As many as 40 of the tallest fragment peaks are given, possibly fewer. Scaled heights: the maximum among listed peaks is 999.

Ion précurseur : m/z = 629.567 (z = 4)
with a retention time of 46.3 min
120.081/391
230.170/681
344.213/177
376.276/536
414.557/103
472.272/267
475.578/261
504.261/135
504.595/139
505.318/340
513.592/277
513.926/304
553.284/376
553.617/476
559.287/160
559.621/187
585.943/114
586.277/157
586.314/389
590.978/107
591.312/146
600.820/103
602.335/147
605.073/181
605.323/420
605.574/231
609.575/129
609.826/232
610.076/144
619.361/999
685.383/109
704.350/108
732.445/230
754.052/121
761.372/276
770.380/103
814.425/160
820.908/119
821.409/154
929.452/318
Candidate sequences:
  (tmt)-NQNVEDRRNS(ph)NFINEK(tmt) - almost certain, 99%
PTMs: a TMT 6/10/11-plex tag on the N-terminus, phosphorylation on S10 and a TMT 6/10/11-plex tag on K16 | Monoisotopic mass: 2514.2382 Da | Explained intensity: 57% | Cleavages seen: 11 of 15 | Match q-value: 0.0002 | Species: Plasmodium falciparum | Measured neutral mass: 2514.239 Da
Peak labels: imm. F 120.081, whole tag 230.170, b1 344.213, y1 376.276, b8 3+ 414.557, b2 472.272, y2 505.318, b3 586.314, y3-NH3 602.335, p-H3PO4 4+ 605.073, p-H3PO4 4+ M+1 605.323, p-H3PO4 4+ M+2 605.574, y3 619.361, b4 685.383, y4 732.445, b5 814.425, b6 929.452

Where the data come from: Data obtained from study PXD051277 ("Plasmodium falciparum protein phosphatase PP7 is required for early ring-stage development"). The sample is from Plasmodium falciparum 3D7. Experimental condition: strain: 3D7 DiCre PP7-HA:loxP; material: schizonts (saponin-lysed parasite pellet); medium: RPMI 1640 with Albumax II in human erythrocytes; extract: SMOAC phosphopeptide enrichment, basic reversed-phase fractionation; tmt channels: vehicle (DMSO) vs rapamycin-induced PP7 disruption, 5 each; fraction: fraction 4. Digestion: trypsin. Spectra were recorded on Orbitrap Eclipse using HCD fragmentation.